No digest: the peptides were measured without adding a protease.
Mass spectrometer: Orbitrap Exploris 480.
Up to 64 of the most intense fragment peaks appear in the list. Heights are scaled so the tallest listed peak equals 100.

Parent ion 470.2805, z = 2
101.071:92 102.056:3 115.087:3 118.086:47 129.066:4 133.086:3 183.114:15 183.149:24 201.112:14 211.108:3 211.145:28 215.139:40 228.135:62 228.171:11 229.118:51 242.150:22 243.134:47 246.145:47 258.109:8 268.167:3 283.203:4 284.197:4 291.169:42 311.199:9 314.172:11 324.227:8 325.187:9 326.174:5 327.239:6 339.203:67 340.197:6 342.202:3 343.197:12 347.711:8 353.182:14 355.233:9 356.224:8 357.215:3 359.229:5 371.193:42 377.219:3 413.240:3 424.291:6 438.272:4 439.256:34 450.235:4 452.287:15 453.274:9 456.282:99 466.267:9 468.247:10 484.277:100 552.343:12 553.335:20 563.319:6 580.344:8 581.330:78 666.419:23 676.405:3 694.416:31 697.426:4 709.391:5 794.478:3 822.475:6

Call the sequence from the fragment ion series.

The precursor has m/z 470.2805 and charge 2+, which gives a neutral mass of 938.546 Da.

The y series goes from the C-terminus, and its starting value is water plus a proton (19.018):
y1 118.086: +99.068 = V
y2 246.145: +128.059 = Q
y3 359.229: +113.084 = L/I
y4 456.282: +97.053 = P
y ion 697.426: +241.144 = a gap (could be L/I + Q, in either order)
MH+ - last y ion: 242.13 = a gap (could be E + L/I, or K + N, in either order)

b series, read from the N-terminus, starting from a proton (1.007):
b2 243.134: +242.127 = a gap (could be E + L/I, or K + N, in either order)
b3 314.172: +71.038 = A
b4 371.193: +57.021 = G
b5 484.277: +113.084 = L/I
b6 581.330: +97.053 = P
b7 694.416: +113.086 = L/I
b8 822.475: +128.059 = Q
How far from the last b ion to MH+ minus water? 99.07 = V

These singly charged ions give only part of the sequence: {242.127}AGLPLQV. Any L could be I.

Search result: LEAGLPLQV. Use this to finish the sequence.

242.127: LE, 242.127 by calculation
Peptide mass: 938.544 Da (calculated).

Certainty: 0.99
Assignments:
m/z 101.07: Q immonium
m/z 102.06: E immonium
m/z 118.09: y1
m/z 129.07: int AG
m/z 183.15: int LP-CO
m/z 211.15: int LP
m/z 215.14: a2
m/z 228.14: y2-H2O
m/z 229.12: y2-NH3
m/z 242.15: int LQ
m/z 243.13: b2
m/z 246.15: y2
m/z 258.11: int EAG
m/z 268.17: int GLP
m/z 314.17: b3
m/z 324.23: int LPL
m/z 339.20: int PLQ
m/z 342.20: y3-NH3
m/z 343.20: a4
m/z 353.18: b4-H2O
m/z 359.23: y3
m/z 371.19: b4
m/z 438.27: y4-H2O
m/z 439.26: y4-NH3
m/z 452.29: int LPLQ
m/z 456.28: y4
m/z 466.27: b5-H2O
m/z 484.28: b5
m/z 552.34: y5-NH3
m/z 553.34: a6
m/z 563.32: b6-H2O
m/z 581.33: b6
m/z 666.42: a7
m/z 676.41: b7-H2O
m/z 694.42: b7
m/z 697.43: y7
m/z 794.48: a8
m/z 822.48: b8